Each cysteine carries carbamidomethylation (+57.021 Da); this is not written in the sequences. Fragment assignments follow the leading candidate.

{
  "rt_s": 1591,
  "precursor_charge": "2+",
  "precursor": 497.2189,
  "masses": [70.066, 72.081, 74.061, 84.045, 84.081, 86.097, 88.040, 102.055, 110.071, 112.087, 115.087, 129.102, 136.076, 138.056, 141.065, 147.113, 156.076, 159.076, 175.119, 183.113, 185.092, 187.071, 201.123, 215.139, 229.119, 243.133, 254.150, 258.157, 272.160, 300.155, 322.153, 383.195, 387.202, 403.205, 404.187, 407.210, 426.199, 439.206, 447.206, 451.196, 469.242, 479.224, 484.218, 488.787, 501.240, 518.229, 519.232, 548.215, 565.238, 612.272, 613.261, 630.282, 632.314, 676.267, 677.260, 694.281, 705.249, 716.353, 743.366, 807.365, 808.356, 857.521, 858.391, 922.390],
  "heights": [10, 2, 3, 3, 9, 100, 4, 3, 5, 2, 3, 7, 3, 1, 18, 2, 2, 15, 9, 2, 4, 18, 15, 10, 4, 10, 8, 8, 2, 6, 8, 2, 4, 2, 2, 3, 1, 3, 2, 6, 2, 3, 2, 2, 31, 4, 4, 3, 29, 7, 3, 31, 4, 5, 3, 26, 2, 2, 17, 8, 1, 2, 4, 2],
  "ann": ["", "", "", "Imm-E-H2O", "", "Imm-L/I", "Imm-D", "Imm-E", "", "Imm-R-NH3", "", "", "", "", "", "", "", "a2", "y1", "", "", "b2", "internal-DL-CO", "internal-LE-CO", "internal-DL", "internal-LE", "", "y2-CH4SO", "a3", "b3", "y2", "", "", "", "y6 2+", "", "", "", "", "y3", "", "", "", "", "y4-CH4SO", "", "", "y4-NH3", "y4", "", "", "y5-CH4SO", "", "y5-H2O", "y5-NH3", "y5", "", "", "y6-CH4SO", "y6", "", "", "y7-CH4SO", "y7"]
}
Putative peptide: ADLENEM[Oxidation]R, probability 99%
Mods: oxidation on M7 | Formula: C38H64N12O17S | Share of listed intensity explained: 74% | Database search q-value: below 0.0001 | Protein match: GTP-binding protein 4 (Gtpbp4, Q99ME9) | Order not shown by the fragments: none

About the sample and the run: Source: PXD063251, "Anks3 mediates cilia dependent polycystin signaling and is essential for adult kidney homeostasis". The sample comes from Mus musculus. Protein cleavage by trypsin. Acquired on Q Exactive Plus.